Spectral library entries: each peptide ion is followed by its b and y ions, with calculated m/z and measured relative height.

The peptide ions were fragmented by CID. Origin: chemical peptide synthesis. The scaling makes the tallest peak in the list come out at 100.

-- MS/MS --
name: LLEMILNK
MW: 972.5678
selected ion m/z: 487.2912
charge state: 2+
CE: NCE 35
147.113,"1" = y(1)+
227.175,"30" = b(2)+
244.166,"2" = y(4)++
261.156,"9" = y(2)+
309.686,"1" = y(5)++
356.218,"10" = b(3)+
374.207,"12" = y(6)++
374.240,"12" = y(3)+
430.749,"2" = y(7)++
487.258,"1" = b(4)+
487.324,"1" = y(4)+
600.343,"9" = b(5)+
618.364,"19" = y(5)+
713.427,"7" = b(6)+
747.407,"100" = y(6)+
827.470,"2" = b(7)+
860.491,"5" = y(7)+

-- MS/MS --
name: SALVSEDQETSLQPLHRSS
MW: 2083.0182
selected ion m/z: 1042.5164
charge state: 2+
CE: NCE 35
349.183,"5" = y(3)+
371.229,"1" = b(4)+
458.261,"1" = b(5)+
486.242,"10" = y(4)+
563.304,"1" = y(10)++
587.304,"1" = b(6)+
599.326,"2" = y(5)+
627.826,"1" = y(11)++
691.855,"2" = y(12)++
696.379,"100" = y(6)+
702.330,"6" = b(7)+
749.368,"2" = y(13)++
813.890,"3" = y(14)++
824.437,"17" = y(7)+
830.389,"4" = b(8)+
857.406,"10" = y(15)++
868.429,"1" = b(16)++
906.940,"9" = y(16)++
937.521,"12" = y(8)+
946.479,"17" = b(17)++
959.432,"6" = b(9)+
989.995,"16" = b(18)++
999.000,"4" = y(18)++
1024.553,"38" = y(9)+
1060.479,"2" = b(10)+
1125.601,"19" = y(10)+
1147.511,"2" = b(11)+
1254.644,"10" = y(11)+
1260.595,"5" = b(12)+
1382.702,"19" = y(12)+
1388.654,"11" = b(13)+
1485.707,"1" = b(14)+
1497.729,"8" = y(13)+
1598.791,"2" = b(15)+
1626.772,"3" = y(14)+
1713.804,"8" = y(15)+
1735.850,"7" = b(16)+
1812.872,"1" = y(16)+

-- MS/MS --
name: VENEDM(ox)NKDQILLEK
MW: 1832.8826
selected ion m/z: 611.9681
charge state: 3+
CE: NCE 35
229.118,"5" = b(2)+
276.155,"1" = y(2)+
343.161,"1" = b(3)+
372.237,"1" = y(6)++
389.239,"1" = y(3)+
429.750,"1" = y(7)++
472.204,"1" = b(4)+
488.706,"1" = b(8)++
493.798,"1" = y(8)++
502.324,"3" = y(4)+
546.219,"2" = b(9)++
550.819,"1" = y(9)++
587.231,"1" = b(5)+
615.408,"1" = y(5)+
624.337,"3" = y(10)++
666.790,"1" = b(11)++
681.850,"7" = y(11)++
723.332,"1" = b(12)++
734.266,"1" = b(6)+
743.466,"1" = y(6)+
746.372,"7" = y(12)++
779.875,"1" = b(13)++
803.393,"100" = y(13)++
844.396,"1" = b(14)++
848.309,"1" = b(7)+
858.493,"4" = y(7)+
867.914,"19" = y(14)++
976.404,"1" = b(8)+
986.588,"1" = y(8)+
1091.431,"1" = b(9)+
1100.631,"1" = y(9)+
1219.490,"1" = b(10)+
1247.666,"1" = y(10)+
1332.574,"1" = b(11)+
1362.693,"1" = y(11)+

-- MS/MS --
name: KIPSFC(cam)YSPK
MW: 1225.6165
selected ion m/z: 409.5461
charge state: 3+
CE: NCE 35
122.586,"1" = y(2)++
147.113,"2" = y(1)+
166.102,"1" = y(3)++
170.123,"1" = b(3)++
213.639,"4" = b(4)++
242.186,"14" = b(2)+
244.166,"4" = y(2)+
247.634,"8" = y(4)++
287.173,"9" = b(5)++
327.649,"38" = y(5)++
331.198,"13" = y(3)+
339.239,"2" = b(3)+
367.189,"68" = b(6)++
401.184,"22" = y(6)++
426.271,"17" = b(4)+
444.700,"5" = y(7)++
448.720,"11" = b(7)++
492.236,"6" = b(8)++
493.226,"61" = y(8)++
494.261,"100" = y(4)+
540.763,"1" = b(9)++
549.768,"1" = y(9)++
573.340,"18" = b(5)+
654.292,"41" = y(5)+
733.370,"3" = b(6)+
801.360,"1" = y(6)+
888.392,"1" = y(7)+
896.433,"1" = b(7)+
983.466,"1" = b(8)+

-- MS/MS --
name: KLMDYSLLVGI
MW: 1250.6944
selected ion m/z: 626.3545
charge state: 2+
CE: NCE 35
189.123,"18" = y(2)+
242.186,"2" = b(2)+
288.192,"23" = y(3)+
326.162,"1" = b(5)++
373.227,"5" = b(3)+
401.276,"9" = y(4)+
426.220,"1" = b(7)++
482.762,"28" = b(8)++
488.254,"8" = b(4)+
514.360,"8" = y(5)+
532.296,"86" = b(9)++
560.807,"36" = b(10)++
601.392,"15" = y(6)+
651.317,"23" = b(5)+
738.349,"8" = b(6)+
764.455,"3" = y(7)+
851.433,"22" = b(7)+
879.482,"4" = y(8)+
964.517,"80" = b(8)+
1010.523,"1" = y(9)+
1063.586,"100" = b(9)+
1120.607,"18" = b(10)+
1123.607,"1" = y(10)+

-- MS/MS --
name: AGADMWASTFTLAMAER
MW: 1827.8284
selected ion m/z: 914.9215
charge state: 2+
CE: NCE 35
304.162,"2" = y(2)+
315.130,"3" = b(4)+
375.199,"17" = y(3)+
446.170,"30" = b(5)+
506.239,"32" = y(4)+
520.266,"1" = y(9)++
577.276,"49" = y(5)+
599.300,"3" = y(11)++
632.250,"31" = b(6)+
690.360,"21" = y(6)+
692.340,"4" = y(12)++
703.287,"32" = b(7)+
757.860,"39" = y(13)++
790.319,"11" = b(8)+
791.408,"49" = y(7)+
815.374,"3" = y(14)++
879.403,"9" = y(16)++
891.367,"16" = b(9)+
938.476,"41" = y(8)+
1038.435,"10" = b(10)+
1039.524,"40" = y(9)+
1126.556,"89" = y(10)+
1139.483,"8" = b(11)+
1197.593,"100" = y(11)+
1252.567,"19" = b(12)+
1323.604,"17" = b(13)+
1383.673,"52" = y(12)+
1454.644,"14" = b(14)+
1514.713,"13" = y(13)+
1525.681,"4" = b(15)+
1629.740,"1" = y(14)+
1654.724,"10" = b(16)+
1700.777,"1" = y(15)+
1757.799,"1" = y(16)+

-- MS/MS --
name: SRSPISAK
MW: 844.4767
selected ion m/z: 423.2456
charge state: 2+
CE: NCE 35
147.113,"16" = y(1)+
218.150,"8" = y(2)+
244.140,"11" = b(2)+
258.163,"3" = y(5)++
271.158,"2" = b(5)++
301.679,"2" = y(6)++
305.182,"16" = y(3)+
331.172,"4" = b(3)+
350.193,"2" = b(7)++
379.730,"2" = y(7)++
428.225,"1" = b(4)+
515.319,"5" = y(5)+
541.309,"26" = b(5)+
602.351,"100" = y(6)+
628.341,"23" = b(6)+
699.378,"54" = b(7)+